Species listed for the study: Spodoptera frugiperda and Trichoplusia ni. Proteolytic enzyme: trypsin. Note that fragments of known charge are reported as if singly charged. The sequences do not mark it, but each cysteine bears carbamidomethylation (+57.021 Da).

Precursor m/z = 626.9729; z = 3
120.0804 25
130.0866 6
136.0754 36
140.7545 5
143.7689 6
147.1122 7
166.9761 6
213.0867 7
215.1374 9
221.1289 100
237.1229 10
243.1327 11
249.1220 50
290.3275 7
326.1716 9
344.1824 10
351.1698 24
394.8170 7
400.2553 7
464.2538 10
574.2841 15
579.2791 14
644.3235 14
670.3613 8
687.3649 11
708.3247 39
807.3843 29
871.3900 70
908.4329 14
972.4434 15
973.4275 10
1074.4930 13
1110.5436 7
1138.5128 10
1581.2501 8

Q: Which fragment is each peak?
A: 147.1122 y1 +K | 351.1698 y3 +GM[Oxidation] | 464.2538 y4 +L | 579.2791 y5 +D | 708.3247 y6 +E | 871.3900 y7 +Y | 972.4434 y8 +T | 249.1220 b2 +TF | 130.0866 y1-NH3 | 400.2553 y4-CH4SO | 644.3235 y6-CH4SO | 908.4329 y8-CH4SO | 807.3843 y14-NH3++ | 574.2841 b5-H2O | 687.3649 b6-H2O | 221.1289 a2 | 215.1374 int TI | 243.1327 int IE | 326.1716 int IET-H2O | 344.1824 int IET | 120.0804 F immonium | 136.0754 Y immonium

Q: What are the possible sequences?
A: TFIETITTTYEDLGM[Oxidation]K
Estimated confidence: 0.99

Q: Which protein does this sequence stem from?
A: Beta-parvin (LOC113495957, A0A7E5VQY7, Trichoplusia ni), residues 225 to 240.

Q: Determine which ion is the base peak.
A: The peak at m/z 221.1289 is a2: the first 2 residues (TF), charge 1+, minus CO.

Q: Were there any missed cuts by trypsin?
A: It has none.

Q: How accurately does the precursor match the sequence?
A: The m/z should be 626.9729 in theory, so the error is 0.0 ppm.